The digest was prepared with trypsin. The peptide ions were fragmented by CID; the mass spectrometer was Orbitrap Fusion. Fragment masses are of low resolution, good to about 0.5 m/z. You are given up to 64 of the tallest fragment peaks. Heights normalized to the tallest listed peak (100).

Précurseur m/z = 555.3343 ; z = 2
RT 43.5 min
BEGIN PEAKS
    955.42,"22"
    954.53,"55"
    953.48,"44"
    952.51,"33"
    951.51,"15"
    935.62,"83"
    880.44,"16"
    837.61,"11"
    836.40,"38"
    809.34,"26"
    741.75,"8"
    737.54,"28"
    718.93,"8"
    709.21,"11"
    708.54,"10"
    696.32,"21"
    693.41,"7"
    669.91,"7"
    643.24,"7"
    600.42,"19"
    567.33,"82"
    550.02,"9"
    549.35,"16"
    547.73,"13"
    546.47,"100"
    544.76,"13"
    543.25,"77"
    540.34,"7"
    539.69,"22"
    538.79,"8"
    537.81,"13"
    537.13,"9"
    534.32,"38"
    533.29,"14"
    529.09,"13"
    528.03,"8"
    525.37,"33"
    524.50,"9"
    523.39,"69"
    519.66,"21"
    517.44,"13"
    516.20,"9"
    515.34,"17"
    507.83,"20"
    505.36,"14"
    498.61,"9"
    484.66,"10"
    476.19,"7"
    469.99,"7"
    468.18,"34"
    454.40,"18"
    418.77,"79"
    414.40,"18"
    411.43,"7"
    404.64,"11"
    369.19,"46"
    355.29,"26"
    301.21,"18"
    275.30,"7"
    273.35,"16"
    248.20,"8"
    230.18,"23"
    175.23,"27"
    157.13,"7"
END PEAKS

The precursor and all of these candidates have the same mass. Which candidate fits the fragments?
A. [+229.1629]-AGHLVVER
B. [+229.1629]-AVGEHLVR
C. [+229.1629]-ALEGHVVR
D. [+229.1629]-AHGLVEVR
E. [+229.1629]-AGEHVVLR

Option C, [+229.1629]-ALEGHVVR. Tally of matched b and y ions: 5 for A, 9 for B, 14 for C, 7 for D and 6 for E.

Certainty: 99%
Assigned peaks: 157.13 = y1-H2O | 175.23 = y1 | 273.35 = a1 | 301.21 = b1 | 355.29 = y3-H2O | 369.19 = b5++ | 414.40 = b2 | 418.77 = b6++ | 468.18 = b7++ | 515.34 = a3 | 525.37 = b3-H2O | 543.25 = b3 | 546.47 = prec-H2O++ | 567.33 = y5 | 600.42 = b4 | 696.32 = y6 | 737.54 = b5 | 809.34 = y7 | 836.40 = b6 | 935.62 = b7